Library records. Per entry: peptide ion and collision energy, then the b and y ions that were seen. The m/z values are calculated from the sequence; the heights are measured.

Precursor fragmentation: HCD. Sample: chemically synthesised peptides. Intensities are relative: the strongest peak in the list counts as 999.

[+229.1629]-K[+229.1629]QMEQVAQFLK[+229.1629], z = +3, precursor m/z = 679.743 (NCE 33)
(358.247, 60) <b2^2+>|(376.276, 619) <y1>|(423.767, 70) <b3^2+>|(488.289, 400) <b4^2+>|(489.360, 460) <y2>|
(552.318, 999) <b5^2+>|(601.852, 869) <b6^2+>|(636.428, 549) <y3>|(637.371, 639) <b7^2+>|(701.400, 769) <b8^2+>|
(764.487, 400) <y4>|(774.934, 280) <b9^2+>|(831.476, 90) <b10^2+>|(835.524, 539) <y5>|(934.592, 150) <y6>|
(975.570, 70) <b4>|(1202.697, 90) <b6>|(1273.734, 60) <b7>

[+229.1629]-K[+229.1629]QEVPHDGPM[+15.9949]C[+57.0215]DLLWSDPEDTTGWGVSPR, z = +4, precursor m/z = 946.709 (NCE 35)
(175.119, 100) <y1>|(272.172, 150) <y2>|(294.218, 20) <b1^2+>|(358.247, 10) <b2^2+>|(359.204, 190) <y3>|
(393.241, 10) <b6^3+>|(422.768, 190) <b3^2+>|(431.584, 50) <b7^3+>|(450.591, 120) <b8^3+>|(472.302, 220) <b4^2+>|
(482.942, 80) <b9^3+>|(515.294, 230) <y5>|(520.829, 60) <b5^2+>|(531.953, 130) <b10^3+>|(585.297, 50) <b11^3+>|
(587.428, 70) <b1>|(589.358, 210) <b6^2+>|(623.639, 949) <b12^3+>|(646.872, 480) <b7^2+>|(651.310, 50) <y12^2+>|
(661.334, 170) <b13^3+>|(675.383, 190) <b8^2+>|(699.029, 20) <b14^3+>|(701.373, 110) <y6>|(715.487, 30) <b2>|
(723.909, 40) <b9^2+>|(758.394, 290) <y7>|(797.427, 40) <b10^2+>|(844.529, 260) <b3>|(859.442, 190) <y8>|
(934.955, 280) <b12^2+>|(943.598, 400) <b4>|(960.490, 410) <y9>|(991.497, 130) <b13^2+>|(1048.039, 110) <b14^2+>|
(1075.517, 250) <y10>|(1177.709, 60) <b6>|(1204.559, 130) <y11>|(1242.109, 30) <b17^2+>|(1292.736, 170) <b7>|
(1301.612, 999) <y12>|(1349.758, 30) <b8>|(1416.639, 90) <y13>|(1503.671, 190) <y14>|(1689.750, 90) <y15>

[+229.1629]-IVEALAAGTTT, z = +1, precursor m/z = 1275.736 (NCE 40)
(343.254, 849) <b1>|(442.323, 430) <b2>|(571.365, 999) <b3>|(642.402, 599) <b4>|(755.486, 190) <b5>|
(826.524, 70) <b6>|(897.561, 10) <b7>

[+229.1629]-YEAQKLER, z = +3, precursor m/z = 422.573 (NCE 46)
(175.119, 779) <y1>|(304.162, 270) <y2>|(393.234, 789) <b1>|(417.246, 490) <y3>|(522.276, 999) <b2>|
(545.341, 220) <y4>|(593.313, 150) <b3>|(673.399, 20) <y5>|(721.372, 20) <b4>|(744.436, 20) <y6>

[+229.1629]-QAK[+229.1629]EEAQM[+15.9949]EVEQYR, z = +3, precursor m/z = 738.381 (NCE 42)
(175.119, 999) <y1>|(298.145, 20) <y4^2+>|(338.182, 170) <y2>|(358.229, 739) <b1>|(393.766, 200) <b3^2+>|
(429.266, 260) <b2>|(458.287, 320) <b4^2+>|(466.241, 490) <y3>|(522.808, 749) <b5^2+>|(558.327, 480) <b6^2+>|
(595.283, 170) <y4>|(622.356, 500) <b7^2+>|(694.352, 270) <y5>|(786.524, 30) <b3>|(823.394, 140) <y6>|
(1044.609, 40) <b5>